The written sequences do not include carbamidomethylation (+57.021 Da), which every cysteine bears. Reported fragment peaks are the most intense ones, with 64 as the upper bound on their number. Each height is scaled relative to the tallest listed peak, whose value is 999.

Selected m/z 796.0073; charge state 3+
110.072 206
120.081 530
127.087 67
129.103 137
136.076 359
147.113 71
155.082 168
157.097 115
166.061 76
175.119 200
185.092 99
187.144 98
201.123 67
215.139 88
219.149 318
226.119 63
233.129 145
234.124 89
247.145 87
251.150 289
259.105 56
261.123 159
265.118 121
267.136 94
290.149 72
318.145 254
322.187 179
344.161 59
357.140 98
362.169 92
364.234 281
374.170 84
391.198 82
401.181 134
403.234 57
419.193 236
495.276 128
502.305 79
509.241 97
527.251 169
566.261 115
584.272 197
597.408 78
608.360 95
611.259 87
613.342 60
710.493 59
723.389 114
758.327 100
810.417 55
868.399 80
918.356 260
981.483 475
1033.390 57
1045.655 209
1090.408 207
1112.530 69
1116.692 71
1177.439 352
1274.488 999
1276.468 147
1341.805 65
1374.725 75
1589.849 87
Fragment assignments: 175.12 y1 | 322.19 y2 | 226.12 y3²⁺ | 611.26 y4 | 758.33 y5 | 918.36 y6 | 1033.39 y7 | 1090.41 y8 | 1177.44 y9 | 1274.49 y10 | 251.15 b2 | 364.23 b3 | 495.28 b4 | 608.36 b5 | 723.39 b6 | 810.42 b7 | 981.48 b9 | 1112.53 b10 | 157.10 int. PS-CO | 185.09 int. PS | 259.11 int. SNG | 357.14 int. PSGD | 110.07 immonium H | 120.08 immonium F
Peptide call: IHLMLDSNGMPSGDCFCEFR, probability 0.99
Mods: only the fixed ones; Calculated monoisotopic mass: 2385.0010 Da; Precursor error: -0.4 ppm; Share of listed intensity explained: 52%; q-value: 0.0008; Observed mass: 2385.000 Da

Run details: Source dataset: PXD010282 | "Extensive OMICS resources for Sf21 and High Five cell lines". The study's record names Spodoptera frugiperda and Trichoplusia ni. Sample details: strain: Sf21; material: cells; extract: tryptic peptides, high pH reversed-phase prefractionated; method: MaxQuant Andromeda peak list, HCD FTMS. Protein digestion was performed with trypsin. Processing: isotope clusters collapsed and converted to charge 1; other peaks left as measured.